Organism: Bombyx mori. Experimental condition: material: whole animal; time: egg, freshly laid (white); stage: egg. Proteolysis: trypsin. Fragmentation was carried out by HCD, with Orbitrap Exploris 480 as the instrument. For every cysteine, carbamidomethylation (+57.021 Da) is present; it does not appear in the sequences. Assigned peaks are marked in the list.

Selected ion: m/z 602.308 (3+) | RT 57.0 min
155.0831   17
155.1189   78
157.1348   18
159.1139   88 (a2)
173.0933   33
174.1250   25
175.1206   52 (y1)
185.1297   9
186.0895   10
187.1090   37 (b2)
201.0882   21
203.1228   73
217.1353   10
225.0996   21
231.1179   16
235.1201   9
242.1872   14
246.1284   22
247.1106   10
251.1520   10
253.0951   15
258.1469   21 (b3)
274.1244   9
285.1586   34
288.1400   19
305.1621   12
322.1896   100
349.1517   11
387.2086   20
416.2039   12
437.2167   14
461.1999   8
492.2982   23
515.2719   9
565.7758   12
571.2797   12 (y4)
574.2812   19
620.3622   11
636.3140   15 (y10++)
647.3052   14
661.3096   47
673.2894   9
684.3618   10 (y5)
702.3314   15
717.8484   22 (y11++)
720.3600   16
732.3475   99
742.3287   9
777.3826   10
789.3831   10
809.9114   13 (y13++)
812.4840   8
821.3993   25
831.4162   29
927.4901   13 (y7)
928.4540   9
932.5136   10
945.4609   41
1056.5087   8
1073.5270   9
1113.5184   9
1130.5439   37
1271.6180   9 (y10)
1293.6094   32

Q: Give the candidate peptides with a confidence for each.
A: SVAIYSEQDKLQMHR (firm, 99%)

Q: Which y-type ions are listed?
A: y1, y4, y5, y7, y10, y11 and y13.

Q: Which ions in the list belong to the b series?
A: b2 and b3.

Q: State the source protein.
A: Pyruvate carboxylase (A0A8R2GAI3), residues 66 to 80; number of other genes with the same peptide: 3.